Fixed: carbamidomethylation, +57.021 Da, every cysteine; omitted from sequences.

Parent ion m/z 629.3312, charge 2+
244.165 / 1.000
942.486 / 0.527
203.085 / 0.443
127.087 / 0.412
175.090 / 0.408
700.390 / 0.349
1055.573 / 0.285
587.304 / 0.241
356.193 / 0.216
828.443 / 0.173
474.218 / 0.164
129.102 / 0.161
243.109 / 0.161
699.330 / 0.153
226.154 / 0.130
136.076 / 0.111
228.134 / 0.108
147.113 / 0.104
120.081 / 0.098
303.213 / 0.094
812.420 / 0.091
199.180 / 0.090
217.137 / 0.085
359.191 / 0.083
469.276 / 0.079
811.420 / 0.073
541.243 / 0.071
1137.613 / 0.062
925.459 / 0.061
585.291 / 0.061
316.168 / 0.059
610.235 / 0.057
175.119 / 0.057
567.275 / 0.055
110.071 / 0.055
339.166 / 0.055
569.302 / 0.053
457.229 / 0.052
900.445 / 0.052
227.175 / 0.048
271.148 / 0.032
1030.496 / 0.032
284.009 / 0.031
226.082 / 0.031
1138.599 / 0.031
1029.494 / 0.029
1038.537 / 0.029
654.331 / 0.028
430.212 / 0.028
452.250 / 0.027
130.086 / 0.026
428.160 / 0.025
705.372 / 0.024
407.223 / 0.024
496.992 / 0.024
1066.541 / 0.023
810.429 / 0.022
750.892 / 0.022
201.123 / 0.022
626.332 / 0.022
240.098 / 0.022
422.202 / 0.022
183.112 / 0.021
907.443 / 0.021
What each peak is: 147.113 = y1 +K, 244.165 = y2 +P, 359.191 = y3 +D, 474.218 = y4 +D, 587.304 = y5 +L, 700.390 = y6 +L, 828.443 = y7 +Q, 942.486 = y8 +N, 1055.573 = y9 +I, 203.085 = b2 +AM, 316.168 = b3 +I, 430.212 = b4 +N, 129.102 = y1-18, 130.086 = y1-17, 226.154 = y2-18, 810.429 = y7-18, 811.420 = y7-17, 925.459 = y8-17, 1038.537 = y9-17, 585.291 = y10-17^2, 541.243 = b5-17, 654.331 = b6-17, 175.090 = a2, 199.180 = internal LL-28, 227.175 = internal LL, 228.134 = internal IN, 243.109 = internal NQ, 356.193 = internal INQ, 457.229 = internal LLDD, 469.276 = internal INQL
Peptide call: AMINQLLDDPK
How sure: confident, 99%
Runners-up: none
Modified residues: none | Calculated mass: 1256.6435 Da | Mass error: +3.5 ppm | Intensity explained: 73% | Neutral mass: 1256.648 Da | Residues whose order the peaks leave open: A1-M2

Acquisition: The material is from Homo sapiens. The fragments were produced by HCD.